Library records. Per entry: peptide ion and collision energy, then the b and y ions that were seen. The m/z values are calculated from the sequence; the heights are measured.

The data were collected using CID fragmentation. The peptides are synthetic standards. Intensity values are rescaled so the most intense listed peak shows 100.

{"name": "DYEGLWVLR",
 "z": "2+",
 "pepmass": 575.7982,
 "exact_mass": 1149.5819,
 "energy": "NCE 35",
 "moz": [175.119,279.098,288.203,387.271,408.140,436.753,465.162,518.285,573.351,686.435,743.456,764.325,863.393,872.499,976.477],
 "int": [12,44,39,47,35,10,16,3,4,17,96,38,37,100,28],
 "ann": ["y1","b2","y2","y3","b3","y7²⁺","b4","y8²⁺","y4","y5","y6","b6","b7","y7","b8"]}

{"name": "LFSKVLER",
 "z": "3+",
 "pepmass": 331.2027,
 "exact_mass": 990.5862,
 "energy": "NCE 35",
 "moz": [175.119,209.126,258.661,261.160,288.181,304.162,322.708,366.224,409.245,417.246,439.758,516.314],
 "int": [5,1,2,14,3,5,6,100,4,6,64,4],
 "ann": ["y1","y3²⁺","y4²⁺","b2","b5²⁺","y2","y5²⁺","y6²⁺","b7²⁺","y3","y7²⁺","y4"]}

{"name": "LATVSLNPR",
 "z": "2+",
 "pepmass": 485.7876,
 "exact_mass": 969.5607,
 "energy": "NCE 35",
 "moz": [175.119,185.128,272.172,286.176,385.245,386.215,393.727,429.246,472.277,499.299,585.361,586.331,685.399,699.404,786.447,857.484],
 "int": [1,15,33,14,65,41,58,3,11,32,15,100,24,14,56,3],
 "ann": ["y1","b2","y2","b3","b4","y3","y7²⁺","y8²⁺","b5","y4","b6","y5","y6","b7","y7","y8"]}

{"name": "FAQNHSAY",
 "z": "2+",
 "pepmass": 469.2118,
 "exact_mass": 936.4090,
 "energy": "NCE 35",
 "moz": [182.081,219.113,253.118,340.150,343.156,347.171,360.159,378.675,395.678,461.214,477.209,591.252,598.273,685.305,719.311,756.342,790.348],
 "int": [56,29,7,3,2,9,14,17,6,7,4,23,10,12,54,100,13],
 "ann": ["y1","b2","y2","y3","b6²⁺","b3","y6²⁺","b7²⁺","y7²⁺","b4","y4","y5","b5","b6","y6","b7","y7"]}

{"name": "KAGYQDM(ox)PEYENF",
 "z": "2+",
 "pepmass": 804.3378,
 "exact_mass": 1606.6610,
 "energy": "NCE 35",
 "moz": [280.129,409.172,420.224,518.724,548.283,572.235,600.255,663.310,664.777,721.798,798.330,810.345,907.398,945.366,1036.440,1060.393,1188.451,1199.504,1328.546,1351.515,1408.536,1442.589],
 "int": [14,7,7,16,7,17,6,16,21,100,6,25,2,10,34,7,4,37,49,1,3,1],
 "ann": ["y2","y3","b4","b9²⁺","b5","y4","b10²⁺","b6","b11²⁺","b12²⁺","y6","b7","b8","y7","b9","y8","y9","b10","b11","y10","y11","b12"]}

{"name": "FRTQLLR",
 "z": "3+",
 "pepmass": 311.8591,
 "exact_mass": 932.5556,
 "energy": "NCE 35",
 "moz": [144.605,152.592,175.119,201.147,203.116,265.176,267.145,288.203,304.177,315.700,323.687,380.229,393.751,401.287,405.224,529.346,533.283],
 "int": [3,5,22,12,5,3,36,100,22,6,15,3,33,71,4,3,25],
 "ann": ["y2²⁺","b2²⁺","y1","y3²⁺","b3²⁺","y4²⁺","b4²⁺","y2","b2","y5²⁺","b5²⁺","b6²⁺","y6²⁺","y3","b3","y4","b4"]}

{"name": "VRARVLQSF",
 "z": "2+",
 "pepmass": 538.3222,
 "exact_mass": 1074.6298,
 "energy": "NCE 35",
 "moz": [166.086,242.161,253.118,256.177,291.695,327.214,348.237,381.177,412.267,455.783,483.315,488.788,494.261,582.383,593.329,695.468,749.430,820.468,823.526,910.558],
 "int": [26,20,34,13,7,6,16,9,43,100,13,7,13,6,4,4,7,47,1,3],
 "ann": ["y1","b4²⁺","y2","b2","b5²⁺","b3","b6²⁺","y3","b7²⁺","b8²⁺","b4","y8²⁺","y4","b5","y5","b6","y6","y7","b7","b8"]}

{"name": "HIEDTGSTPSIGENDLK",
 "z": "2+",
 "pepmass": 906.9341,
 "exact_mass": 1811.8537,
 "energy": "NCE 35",
 "moz": [260.197,375.224,380.193,489.267,495.220,513.230,596.267,598.283,609.304,618.309,653.289,659.828,675.331,740.321,777.339,781.863,788.415,833.881,838.405,841.369,875.447,972.500,1025.453,1073.547,1138.537,1160.579,1195.559,1217.601,1318.649,1324.602,1433.675,1438.645,1553.671,1562.718,1666.755,1675.802],
 "int": [4,2,3,8,21,1,10,1,1,3,12,2,40,14,2,1,11,2,3,43,13,100,6,25,28,15,3,28,35,9,15,4,28,56,8,4],
 "ann": ["y2","y3","b3","y4","b4","b10²⁺","b5","b12²⁺","y12²⁺","y5","b6","y13²⁺","y6","b7","b15²⁺","y15²⁺","y7","b16²⁺","y16²⁺","b8","y8","y9","b10","y10","b11","y11","b12","y12","y13","b13","y14","b14","b15","y15","b16","y16"]}

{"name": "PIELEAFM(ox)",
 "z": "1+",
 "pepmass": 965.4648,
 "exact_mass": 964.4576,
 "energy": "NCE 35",
 "moz": [313.122,340.187,384.159,453.271,513.201,582.313,626.285,653.350,755.328,800.419],
 "int": [4,11,3,14,6,34,13,68,12,100],
 "ann": ["y2","b3","y3","b4","y4","b5","y5","b6","y6","b7"]}

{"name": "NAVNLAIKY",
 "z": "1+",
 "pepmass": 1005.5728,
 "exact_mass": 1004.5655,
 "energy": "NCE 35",
 "moz": [285.156,310.176,399.199,423.260,494.297,512.283,583.320,607.381,696.404,721.424,820.493,824.499,891.530],
 "int": [3,6,6,8,23,27,78,11,100,27,10,10,5],
 "ann": ["b3","y2","b4","y3","y4","b5","b6","y5","b7","y6","y7","b8","y8"]}

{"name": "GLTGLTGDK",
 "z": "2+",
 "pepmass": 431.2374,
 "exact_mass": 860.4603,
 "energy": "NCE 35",
 "moz": [147.113,171.113,262.140,272.160,319.161,329.182,346.185,402.727,420.209,442.266,533.293,543.314,590.314,600.335,691.362,715.362],
 "int": [2,26,1,19,11,2,53,2,16,9,7,8,38,1,100,4],
 "ann": ["y1","b2","y2","b3","y3","b4","y7²⁺","y8²⁺","y4","b5","y5","b6","y6","b7","y7","b8"]}

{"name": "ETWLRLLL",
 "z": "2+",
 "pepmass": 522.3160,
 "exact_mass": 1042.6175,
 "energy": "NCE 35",
 "moz": [231.098,245.186,358.270,400.227,407.271,417.177,456.769,457.795,514.371,530.261,627.455,686.362,799.446,813.535,912.530,914.582],
 "int": [5,15,8,14,15,5,100,50,41,3,20,11,27,31,41,1],
 "ann": ["b2","y2","y3","b6²⁺","y6²⁺","b3","b7²⁺","y7²⁺","y4","b4","y5","b5","b6","y6","b7","y7"]}

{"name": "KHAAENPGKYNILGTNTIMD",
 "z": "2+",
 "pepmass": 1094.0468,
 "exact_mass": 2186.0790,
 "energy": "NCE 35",
 "moz": [337.198,537.278,651.321,662.344,694.308,718.886,720.364,747.397,748.374,751.329,768.890,797.920,805.395,825.911,854.942,864.413,890.433,905.466,933.490,962.008,977.497,1027.528,1029.999,1210.596,1254.604,1323.680,1382.698,1436.765,1439.720,1493.786,1536.773,1594.834,1650.816,1708.877,1779.858,1850.895,1921.932,1923.008],
 "int": [1,9,19,2,2,2,1,3,5,3,4,5,4,1,13,14,2,19,14,100,4,85,38,8,6,28,2,49,5,6,32,5,10,1,2,5,9,3],
 "ann": ["b3","b5","b6","b12²⁺","y6","b13²⁺","y13²⁺","b14²⁺","b7","y7","y14²⁺","b15²⁺","b8","y15²⁺","b16²⁺","y8","y16²⁺","b17²⁺","b9","b18²⁺","y9","b19²⁺","y19²⁺","b11","y11","b12","y12","b13","y13","b14","y14","b15","y15","b16","y16","y17","y18","b18"]}

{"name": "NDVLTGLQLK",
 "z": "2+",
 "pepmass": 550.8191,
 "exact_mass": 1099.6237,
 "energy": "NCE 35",
 "moz": [230.077,260.197,329.146,330.208,388.255,442.230,493.798,501.340,543.277,558.361,600.299,659.409,713.383,772.493,841.441,871.561,954.525],
 "int": [16,4,64,6,10,29,1,5,14,29,2,58,8,100,7,33,8],
 "ann": ["b2","y2","b3","y6²⁺","y3","b4","y9²⁺","y4","b5","y5","b6","y6","b7","y7","b8","y8","b9"]}